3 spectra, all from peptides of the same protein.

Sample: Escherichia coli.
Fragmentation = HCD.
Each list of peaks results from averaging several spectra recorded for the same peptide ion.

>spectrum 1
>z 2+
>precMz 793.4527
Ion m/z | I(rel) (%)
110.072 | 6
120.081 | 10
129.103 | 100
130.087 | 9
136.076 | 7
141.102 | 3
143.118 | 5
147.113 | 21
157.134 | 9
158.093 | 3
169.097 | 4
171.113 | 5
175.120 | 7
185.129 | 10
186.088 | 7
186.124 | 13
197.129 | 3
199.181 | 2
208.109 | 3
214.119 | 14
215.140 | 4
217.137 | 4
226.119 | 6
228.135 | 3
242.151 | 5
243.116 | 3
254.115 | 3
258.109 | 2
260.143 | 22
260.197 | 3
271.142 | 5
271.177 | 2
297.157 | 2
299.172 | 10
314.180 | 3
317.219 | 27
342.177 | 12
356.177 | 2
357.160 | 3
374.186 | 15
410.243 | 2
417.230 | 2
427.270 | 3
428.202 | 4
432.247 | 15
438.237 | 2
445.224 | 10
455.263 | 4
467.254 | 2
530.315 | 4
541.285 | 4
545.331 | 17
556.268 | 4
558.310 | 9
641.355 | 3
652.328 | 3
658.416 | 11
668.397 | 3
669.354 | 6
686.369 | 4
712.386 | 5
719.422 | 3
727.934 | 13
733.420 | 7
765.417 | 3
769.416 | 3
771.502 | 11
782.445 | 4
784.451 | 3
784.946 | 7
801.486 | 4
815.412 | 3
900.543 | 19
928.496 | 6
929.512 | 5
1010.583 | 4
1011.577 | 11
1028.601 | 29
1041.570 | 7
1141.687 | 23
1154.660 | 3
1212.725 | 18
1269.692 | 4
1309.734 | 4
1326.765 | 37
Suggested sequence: MKNALQELIIDGIK (0.99)
Peak assignments:
129.103	y1-H2O
130.087	y1-NH3
143.118	int(GI-CO)
147.113	y1
157.134	int(AL-CO)
158.093	int(NA-CO)
171.113	int(GI)
185.129	int(AL)
186.088	int(NA)
242.151	int(LQ)
243.116	b2-NH3
258.109	int(QE)
260.143	b2
260.197	y2
299.172	int(NAL)
314.180	int(KNA)
317.219	y3
356.177	b3-H2O
357.160	b3-NH3
374.186	b3
417.230	a4
427.270	int(KNAL)
428.202	b4-NH3
432.247	y4
445.224	b4
530.315	a5
541.285	b5-NH3
545.331	y5
558.310	b5
658.416	y6
686.369	b6
719.422	y13-NH3++
727.934	y13++
771.502	y7
784.451	p-H2O++
784.946	p-NH3++
815.412	b7
900.543	y8
928.496	b8
929.512	b8 isotope
1010.583	y9-H2O
1011.577	y9-NH3
1028.601	y9
1141.687	y10
1154.660	b10
1212.725	y11
1269.692	b11
1326.765	y12

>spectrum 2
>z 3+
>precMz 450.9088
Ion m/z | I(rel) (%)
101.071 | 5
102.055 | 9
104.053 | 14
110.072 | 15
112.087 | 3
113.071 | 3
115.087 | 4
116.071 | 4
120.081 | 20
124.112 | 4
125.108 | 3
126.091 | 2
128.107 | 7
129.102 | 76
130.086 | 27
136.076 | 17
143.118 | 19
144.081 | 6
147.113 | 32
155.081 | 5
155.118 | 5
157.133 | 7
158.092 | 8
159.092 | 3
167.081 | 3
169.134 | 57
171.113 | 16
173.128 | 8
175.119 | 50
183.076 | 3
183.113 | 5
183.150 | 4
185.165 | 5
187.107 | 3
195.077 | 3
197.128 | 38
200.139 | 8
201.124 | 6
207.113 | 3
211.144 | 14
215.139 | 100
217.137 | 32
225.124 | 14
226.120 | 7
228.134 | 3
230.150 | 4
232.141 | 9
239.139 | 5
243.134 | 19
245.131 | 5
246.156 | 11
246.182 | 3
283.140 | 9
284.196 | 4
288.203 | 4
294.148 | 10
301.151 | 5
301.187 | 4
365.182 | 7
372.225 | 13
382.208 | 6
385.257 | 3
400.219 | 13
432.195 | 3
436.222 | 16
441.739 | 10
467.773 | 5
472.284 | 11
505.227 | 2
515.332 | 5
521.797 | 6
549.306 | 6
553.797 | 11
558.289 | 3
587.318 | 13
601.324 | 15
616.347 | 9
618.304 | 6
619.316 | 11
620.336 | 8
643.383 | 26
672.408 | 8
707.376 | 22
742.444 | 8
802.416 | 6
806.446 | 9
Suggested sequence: LMGDKVSAIAAM[Oxidation]K (0.99)
Peak assignments:
104.053	imm(M)
129.102	y1-H2O
130.086	y1-NH3
147.113	y1
217.137	a2
230.150	y2-CH4SO
245.131	b2
294.148	y2
301.151	int(GDK)
301.187	y3-CH4SO
365.182	y3
372.225	y4-CH4SO
400.219	int(GDKV)
432.195	int(MGDK)
436.222	y4
467.773	y9++
521.797	y11-CH4SO++
549.306	y5
553.797	y11++
587.318	y12-CH4SO++
619.316	y12++
620.336	y6
643.383	y7-CH4SO
707.376	y7
742.444	y8-CH4SO
802.416	b8
806.446	y8

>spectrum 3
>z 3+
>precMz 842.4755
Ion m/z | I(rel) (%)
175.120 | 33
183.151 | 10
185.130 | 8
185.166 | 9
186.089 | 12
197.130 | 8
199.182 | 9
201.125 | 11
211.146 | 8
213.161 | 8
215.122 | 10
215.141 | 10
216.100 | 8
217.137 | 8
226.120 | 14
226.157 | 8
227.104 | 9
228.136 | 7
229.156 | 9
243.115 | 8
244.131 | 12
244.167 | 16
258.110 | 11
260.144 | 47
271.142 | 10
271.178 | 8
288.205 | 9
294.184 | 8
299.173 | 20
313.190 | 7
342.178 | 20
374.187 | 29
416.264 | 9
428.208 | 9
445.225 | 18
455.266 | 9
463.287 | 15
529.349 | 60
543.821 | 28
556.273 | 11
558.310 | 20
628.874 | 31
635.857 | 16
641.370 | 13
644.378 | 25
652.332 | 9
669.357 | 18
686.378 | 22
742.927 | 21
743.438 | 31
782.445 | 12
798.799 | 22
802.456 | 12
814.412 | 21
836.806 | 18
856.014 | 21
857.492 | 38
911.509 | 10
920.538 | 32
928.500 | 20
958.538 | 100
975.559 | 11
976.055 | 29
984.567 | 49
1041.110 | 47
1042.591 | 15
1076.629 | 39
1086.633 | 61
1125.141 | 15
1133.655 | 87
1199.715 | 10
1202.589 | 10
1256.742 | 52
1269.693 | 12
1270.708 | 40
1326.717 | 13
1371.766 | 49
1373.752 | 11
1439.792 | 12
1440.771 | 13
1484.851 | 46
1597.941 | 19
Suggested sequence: MKNALQELIIDGIKTNVDLQIR (0.99)
Peak assignments:
175.120	y1
185.130	int(AL)
186.089	int(NA)
216.100	int(TN)
243.115	b2-NH3
258.110	int(QE)
260.144	b2
271.142	b5-NH3++
271.178	y2-NH3
288.205	y2
299.173	int(NAL)
313.190	int(ALQ)
374.187	b3
416.264	y3
445.225	b4
529.349	y4
543.821	y9++
558.310	b5
628.874	y11++
644.378	y5
742.927	y13++
743.438	y13++ isotope
798.799	y21+++
836.806	p-NH3+++
856.014	y15++
857.492	y7
920.538	y16++
928.500	b8
958.538	y8
975.559	y17-H2O++
976.055	y17-NH3++
984.567	y17++
1041.110	y18++
1076.629	y19++
1086.633	y9
1125.141	y20-NH3++
1133.655	y20++
1199.715	y10
1256.742	y11
1269.693	b11
1326.717	b12
1371.766	y12
1439.792	b13
1484.851	y13
1597.941	y14

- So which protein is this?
  Biotin carboxylase (accC, P24182).

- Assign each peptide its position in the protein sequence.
  LMGDKVSAIAAMK (112-124), MKNALQELIIDGIK (402-415), MKNALQELIIDGIKTNVDLQIR (402-423).

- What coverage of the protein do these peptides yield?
  Together they cover 35 out of 449 residues (8%).